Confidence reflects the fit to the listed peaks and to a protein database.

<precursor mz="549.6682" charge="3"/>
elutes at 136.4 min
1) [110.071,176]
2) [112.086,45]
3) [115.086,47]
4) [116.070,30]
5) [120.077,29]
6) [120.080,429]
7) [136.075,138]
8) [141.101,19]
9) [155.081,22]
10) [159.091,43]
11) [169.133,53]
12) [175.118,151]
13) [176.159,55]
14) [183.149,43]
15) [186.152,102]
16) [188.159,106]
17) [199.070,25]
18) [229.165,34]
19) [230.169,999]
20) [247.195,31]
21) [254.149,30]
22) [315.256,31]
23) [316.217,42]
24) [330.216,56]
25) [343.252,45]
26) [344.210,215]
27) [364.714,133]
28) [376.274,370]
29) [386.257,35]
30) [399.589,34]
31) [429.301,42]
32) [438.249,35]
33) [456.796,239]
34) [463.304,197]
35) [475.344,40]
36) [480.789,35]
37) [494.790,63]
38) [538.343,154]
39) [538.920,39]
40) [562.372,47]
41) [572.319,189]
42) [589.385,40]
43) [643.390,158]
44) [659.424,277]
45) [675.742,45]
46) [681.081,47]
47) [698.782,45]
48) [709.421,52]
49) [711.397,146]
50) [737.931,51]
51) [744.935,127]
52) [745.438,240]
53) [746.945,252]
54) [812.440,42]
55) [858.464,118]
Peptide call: [+229.1629]-NIDRFIPVSK[+229.1629] (99%)
Calculated mass: 1645.9921 Da | Error: -5.7 ppm | Cleavages seen: 8 of 9 | Neutral mass: 1645.983 Da
Ions assigned: 376.274 [y1]; 463.304 [y2]; 562.372 [y3]; 659.424 [y4]; 330.216 [y4^2+]; 538.343 [y7^2+]; 344.210 [b1]; 572.319 [b3]; 364.714 [b4^2+]; 438.249 [b5^2+]; 494.790 [b6^2+]; 643.390 [y9-18^2+]; 711.397 [b4-17]; 858.464 [b5-17]; 316.217 [a1]; 429.301 [a2]; 112.086 [imm. R-17]; 120.080 [imm. F]; 230.169 [tag ion]

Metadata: Species in the dataset: Mus musculus and Rattus norvegicus. enzyme=trypsin. Instrument = Q Exactive HF.